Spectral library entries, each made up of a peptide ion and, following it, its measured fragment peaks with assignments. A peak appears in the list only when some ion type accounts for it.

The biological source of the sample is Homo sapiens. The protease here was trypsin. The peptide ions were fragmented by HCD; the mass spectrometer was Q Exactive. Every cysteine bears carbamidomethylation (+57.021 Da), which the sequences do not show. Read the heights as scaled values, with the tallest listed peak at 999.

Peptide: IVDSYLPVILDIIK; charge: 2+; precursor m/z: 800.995
- 136.078/102 "immonium Y"
- 185.167/639 "a2"
- 197.131/77 "internal PV"
- 203.069/38 "internal DS"
- 213.162/272 "b2"
- 227.177/37 "internal IL"
- 251.106/72 "internal SY"
- 260.201/39 "y2"
- 284.129/36 "internal VDS-18"
- 302.138/55 "internal VDS"
- 310.216/126 "internal LPV"
- 328.191/158 "b3"
- 342.209/61 "internal ILD"
- 346.180/47 "internal SYL-18"
- 348.123/156 "internal DSY-18"
- 364.192/90 "internal SYL"
- 366.133/172 "internal DSY"
- 373.284/52 "y3"
- 397.212/96 "b4-18"
- 415.227/69 "b4"
- 423.303/68 "internal LPVI"
- 455.294/56 "internal ILDI"
- 465.200/43 "internal VDSY"
- 479.218/217 "internal DSYL"
- 488.310/100 "y4"
- 538.329/293 "internal PVILD"
- 550.292/115 "a5"
- 560.283/96 "b5-18"
- 578.287/120 "b5"
- 601.400/97 "y5"
- 651.414/251 "internal PVILDI"
- 714.487/82 "y6"
- 910.608/999 "y8"
- 1023.695/272 "y9"
- 1186.753/100 "y10"
- 1273.804/97 "y11"
- 1388.795/314 "y12"
- 1487.877/32 "y13"
Estimated probability: 0.99

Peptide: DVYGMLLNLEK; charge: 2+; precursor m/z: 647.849
- 102.056/121 "immonium E"
- 104.054/125 "immonium M"
- 129.103/236 "y1-18"
- 130.088/152 "y1-17"
- 136.077/999 "immonium Y"
- 147.115/276 "y1"
- 187.110/992 "a2"
- 200.144/76 "internal LN-28"
- 215.105/300 "b2"
- 221.094/68 "internal YG"
- 228.138/106 "internal LN"
- 243.134/75 "internal LE"
- 352.137/74 "internal YGM"
- 435.193/65 "b4"
- 503.286/154 "y4"
- 616.369/201 "y5"
- 729.460/222 "y6"
- 860.497/135 "y7"
- 917.525/441 "y8"
- 1080.583/280 "y9"
Estimated probability: 0.99

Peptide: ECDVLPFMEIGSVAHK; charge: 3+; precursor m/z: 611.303
- 129.104/418 "y1-18"
- 130.087/248 "y1-17"
- 147.115/488 "y1"
- 272.073/287 "b2-18"
- 284.176/384 "y2"
- 355.216/276 "y3"
- 387.106/854 "b3-18"
- 486.175/261 "b4-18"
- 505.218/418 "internal PFME"
- 598.340/999 "y6"
- 599.319/380 "y11-18^2"
- 608.318/762 "y11^2"
- 664.855/269 "y12^2"
- 711.422/435 "y7"
- 840.449/426 "y8"
- 861.392/315 "b7"
- 971.513/603 "y9"
- 1118.563/300 "y10"
- 1215.619/425 "y11"
Estimated probability: 0.99

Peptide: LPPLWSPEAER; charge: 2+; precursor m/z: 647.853
- 102.056/51 "immonium E"
- 175.121/185 "y1"
- 183.151/503 "a2"
- 211.146/300 "b2"
- 308.199/113 "b3"
- 542.781/143 "y9^2"
- 591.309/999 "y10^2"
- 601.302/99 "y5"
- 688.334/235 "y6"
- 874.418/274 "y7"
- 987.504/101 "y8"
- 1084.559/968 "y9"
Estimated probability: 0.99